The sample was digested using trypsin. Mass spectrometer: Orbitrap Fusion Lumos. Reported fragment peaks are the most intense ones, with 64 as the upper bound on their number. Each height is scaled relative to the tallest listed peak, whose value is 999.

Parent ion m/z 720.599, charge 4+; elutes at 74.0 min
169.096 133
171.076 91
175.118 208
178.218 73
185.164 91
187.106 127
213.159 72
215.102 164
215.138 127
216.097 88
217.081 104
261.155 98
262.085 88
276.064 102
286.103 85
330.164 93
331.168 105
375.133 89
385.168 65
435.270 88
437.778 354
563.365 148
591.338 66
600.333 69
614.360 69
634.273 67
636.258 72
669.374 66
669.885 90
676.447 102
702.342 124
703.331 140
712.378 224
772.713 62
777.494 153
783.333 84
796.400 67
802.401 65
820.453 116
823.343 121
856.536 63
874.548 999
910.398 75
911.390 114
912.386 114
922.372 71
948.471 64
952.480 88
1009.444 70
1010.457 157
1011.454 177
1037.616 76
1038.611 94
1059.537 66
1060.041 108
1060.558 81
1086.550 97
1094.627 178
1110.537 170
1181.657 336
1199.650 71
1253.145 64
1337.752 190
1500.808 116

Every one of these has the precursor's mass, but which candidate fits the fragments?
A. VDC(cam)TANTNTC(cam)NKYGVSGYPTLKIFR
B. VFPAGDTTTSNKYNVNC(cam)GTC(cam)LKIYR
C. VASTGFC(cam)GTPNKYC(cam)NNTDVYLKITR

Option A, VDC(cam)TANTNTC(cam)NKYGVSGYPTLKIFR.

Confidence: secure
Fragment annotation:
  175.118 y1
  187.106 a2
  215.102 b2
  215.138 TL internal
  216.097 NT internal
  262.085 C(cam)T internal
  276.064 DC(cam) internal
  375.133 b3
  435.270 y3
  437.778 y7(2+)
  563.365 y4
  591.338 y10(2+)
  669.374 y12(2+)
  676.447 y5
  777.494 y6
  856.536 y7-H2O
  874.548 y7
  1037.616 y8
  1038.611 y8 M+1
  1059.537 y18(2+)
  1060.041 y18(2+) M+1
  1094.627 y9
  1181.657 y10
  1253.145 y22(2+)
  1337.752 y12
  1500.808 y13